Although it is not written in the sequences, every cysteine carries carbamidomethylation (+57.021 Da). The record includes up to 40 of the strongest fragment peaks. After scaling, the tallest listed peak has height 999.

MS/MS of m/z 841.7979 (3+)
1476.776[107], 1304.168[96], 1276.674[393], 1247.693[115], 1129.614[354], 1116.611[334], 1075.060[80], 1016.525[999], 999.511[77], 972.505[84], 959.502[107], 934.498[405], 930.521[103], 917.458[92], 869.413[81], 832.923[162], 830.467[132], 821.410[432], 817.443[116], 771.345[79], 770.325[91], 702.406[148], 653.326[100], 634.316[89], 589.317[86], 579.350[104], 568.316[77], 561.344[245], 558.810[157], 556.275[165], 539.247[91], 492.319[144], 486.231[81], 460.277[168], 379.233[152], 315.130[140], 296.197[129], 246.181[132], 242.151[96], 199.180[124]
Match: LGANEAPPAIISIFLGEQLEDVVK, probability 99%
Mods: none | Mass error: +3.4 ppm | Bonds covered: 15 of 23 | Protein: Glutamate--ammonia ligase, catalytic domain protein (glnA, B0MIV8) | Position in protein: 384-407 | Neutral mass: 2522.372 Da
Marked peaks:
y9 1016.525
b9 821.410
b10 934.498
y11 1276.674
y10 1129.614
b12-H2O 1116.611
y4 460.277
b6 556.275
int PPAI 379.233
y6 702.406
int PPAII 492.319
int ANE 315.130
y7 830.467
y2 246.181
b13 1247.693
y8 959.502
y13 1476.776
int PPAIIS 579.350
b7 653.326
b3 242.151
b10-NH3 917.458
b6-NH3 539.247
y5 589.317
y9-NH3 999.511

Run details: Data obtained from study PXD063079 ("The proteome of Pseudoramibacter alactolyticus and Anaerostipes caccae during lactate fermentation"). Organisms in this study: Anaerostipes caccae and Pseudoramibacter alactolyticus. Sample details: material: cells; time: mid-exponential phase. The digestion used trypsin. Fragmentation by HCD; spectra measured on Q Exactive.